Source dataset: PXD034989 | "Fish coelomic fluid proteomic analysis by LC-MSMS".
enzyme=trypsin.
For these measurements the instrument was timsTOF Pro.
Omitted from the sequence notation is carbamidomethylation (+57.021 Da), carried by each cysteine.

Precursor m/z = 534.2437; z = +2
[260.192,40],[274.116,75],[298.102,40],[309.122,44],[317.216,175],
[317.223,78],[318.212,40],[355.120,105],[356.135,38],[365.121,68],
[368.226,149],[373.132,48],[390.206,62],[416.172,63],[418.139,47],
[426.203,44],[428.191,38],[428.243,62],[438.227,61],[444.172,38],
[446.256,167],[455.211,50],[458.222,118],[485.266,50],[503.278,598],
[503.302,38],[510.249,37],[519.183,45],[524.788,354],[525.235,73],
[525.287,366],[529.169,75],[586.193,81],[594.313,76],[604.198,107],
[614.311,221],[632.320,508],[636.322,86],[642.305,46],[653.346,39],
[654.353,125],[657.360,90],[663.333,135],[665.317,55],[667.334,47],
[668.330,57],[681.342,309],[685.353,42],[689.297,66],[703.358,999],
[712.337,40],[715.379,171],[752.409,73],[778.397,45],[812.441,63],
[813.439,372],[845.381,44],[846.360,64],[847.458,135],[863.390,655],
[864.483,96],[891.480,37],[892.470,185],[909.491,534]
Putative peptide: GFCAEGEGLK
How sure: secure
Mods: only the fixed ones; Monoisotopic mass: 1066.4753 Da; Backbone bonds with an ion: 7 of 9; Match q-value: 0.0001
Assignments: y2 at 260.192 | y3 at 317.216 | b3 at 365.121 | int(EGEG) at 373.132 | y4-H2O at 428.243 | y4 at 446.256 | y5-H2O at 485.266 | y5 at 503.278 | precursor-H2O++ at 525.235 | y6-H2O at 614.311 | y6 at 632.320 | y7-H2O at 685.353 | y7 at 703.358 | y8-H2O at 845.381 | y8-NH3 at 846.360 | y8 at 863.390
Likely co-fragmented peptide: RPPGWSPLR (2+), giving b5 at 594.313 | b6 at 681.342 | y6 at 715.379 | b7 at 778.397 | b8 at 891.480 | y8 at 909.491